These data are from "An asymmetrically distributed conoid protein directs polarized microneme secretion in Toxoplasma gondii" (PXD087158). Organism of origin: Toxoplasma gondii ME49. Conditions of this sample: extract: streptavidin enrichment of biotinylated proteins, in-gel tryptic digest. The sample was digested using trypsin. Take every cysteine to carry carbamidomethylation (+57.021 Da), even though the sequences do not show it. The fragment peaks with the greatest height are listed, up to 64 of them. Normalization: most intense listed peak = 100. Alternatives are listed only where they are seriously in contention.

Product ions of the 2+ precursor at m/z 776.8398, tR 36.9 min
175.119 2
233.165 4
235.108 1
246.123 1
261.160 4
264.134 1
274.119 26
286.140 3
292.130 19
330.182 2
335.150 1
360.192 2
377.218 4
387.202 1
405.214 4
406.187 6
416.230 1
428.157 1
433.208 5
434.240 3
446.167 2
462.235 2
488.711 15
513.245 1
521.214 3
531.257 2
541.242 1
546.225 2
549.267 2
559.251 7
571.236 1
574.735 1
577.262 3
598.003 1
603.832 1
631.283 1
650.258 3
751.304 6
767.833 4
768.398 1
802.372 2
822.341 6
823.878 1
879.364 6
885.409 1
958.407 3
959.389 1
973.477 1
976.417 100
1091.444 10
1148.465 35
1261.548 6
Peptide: GSFLGDPGATEDACR
Confidence in the match: 99%
Competing matches: none close
Precursor error: +1.7 ppm
Explained intensity: 94%
Bond coverage: 12 of 14
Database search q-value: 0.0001
Species: Toxoplasma gondii
Residues whose order the peaks leave open: G1-F3
Fragment matches:
| m/z | ion |
|---|---|
| 976.417 | y9+ |
| 1148.465 | y11+ |
| 274.119 | b3-H2O+ |
| 292.130 | b3+ |
| 488.711 | y9++ |
| 1091.444 | y10+ |
| 559.251 | b6-H2O+ |
| 751.304 | y6+ |
| 879.364 | y8+ |
| 1261.548 | y12+ |
| 406.187 | y3+ |
| 822.341 | y7+ |
| 433.208 | FLGD internal |
| 405.214 | b4+ |
| 261.160 | FL internal |
| 377.218 | a4+ |
| 767.833 | precursor-H2O++ |
| 233.165 | FL-CO internal |
| 577.262 | b6+ |
| 521.214 | y4+ |
| 434.240 | a5+ |
| 650.258 | y5+ |
| 286.140 | LGD internal |
| 958.407 | y9-H2O+ |
| 802.372 | b9+ |
| 546.225 | y10++ |
| 549.267 | a6+ |
| 462.235 | b5+ |
| 175.119 | y1+ |
| 387.202 | b4-H2O+ |
| 959.389 | y9-NH3+ |
| 631.283 | y12++ |
| 264.134 | a3+ |
| 335.150 | y2+ |
| 235.108 | SF internal |
| 574.735 | y11++ |
| 885.409 | b10-H2O+ |
| 571.236 | PGATED internal |